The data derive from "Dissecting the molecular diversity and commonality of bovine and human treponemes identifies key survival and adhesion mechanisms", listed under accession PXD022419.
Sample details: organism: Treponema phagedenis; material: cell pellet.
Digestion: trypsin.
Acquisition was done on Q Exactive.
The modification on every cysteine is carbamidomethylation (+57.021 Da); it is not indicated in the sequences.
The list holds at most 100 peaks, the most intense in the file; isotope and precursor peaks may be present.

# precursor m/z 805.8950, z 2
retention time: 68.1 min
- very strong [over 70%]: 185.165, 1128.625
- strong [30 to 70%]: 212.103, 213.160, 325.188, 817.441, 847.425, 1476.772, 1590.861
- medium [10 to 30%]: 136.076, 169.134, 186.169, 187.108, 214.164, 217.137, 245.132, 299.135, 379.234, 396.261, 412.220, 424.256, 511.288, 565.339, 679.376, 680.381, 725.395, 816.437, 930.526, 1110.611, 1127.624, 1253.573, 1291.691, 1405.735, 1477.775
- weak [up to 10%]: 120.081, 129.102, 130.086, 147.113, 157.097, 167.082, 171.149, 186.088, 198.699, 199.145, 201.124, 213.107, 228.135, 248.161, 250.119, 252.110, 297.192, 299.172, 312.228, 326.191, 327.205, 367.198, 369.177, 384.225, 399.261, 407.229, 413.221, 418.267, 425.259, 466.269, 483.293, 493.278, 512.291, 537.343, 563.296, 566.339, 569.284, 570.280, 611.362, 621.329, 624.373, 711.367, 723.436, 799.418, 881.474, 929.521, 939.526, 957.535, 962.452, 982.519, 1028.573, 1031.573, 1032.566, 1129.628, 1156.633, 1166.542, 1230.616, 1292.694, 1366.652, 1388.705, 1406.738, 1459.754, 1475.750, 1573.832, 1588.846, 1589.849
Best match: LMISGFDPETLEMK, 90%
Calculated mass: 1609.7732 Da | Precursor error: +1.4 ppm | Bonds covered: 7 of 13 | Protein match: Exodeoxyribonuclease 7 large subunit (xseA, A0A0B7GQH9) | Order not fixed by the main ion series: L1-M2, G5-F6, P8-E9, T10-M13
Identified fragments: 120.081 (immonium F), 129.102 (y1-H2O), 130.086 (y1-NH3), 147.113 (y1), 217.137 (a2), 245.132 (b2), 621.329 (y5), 847.425 (y7), 962.452 (y8), 1166.542 (y10), 1253.573 (y11), 1366.652 (y12)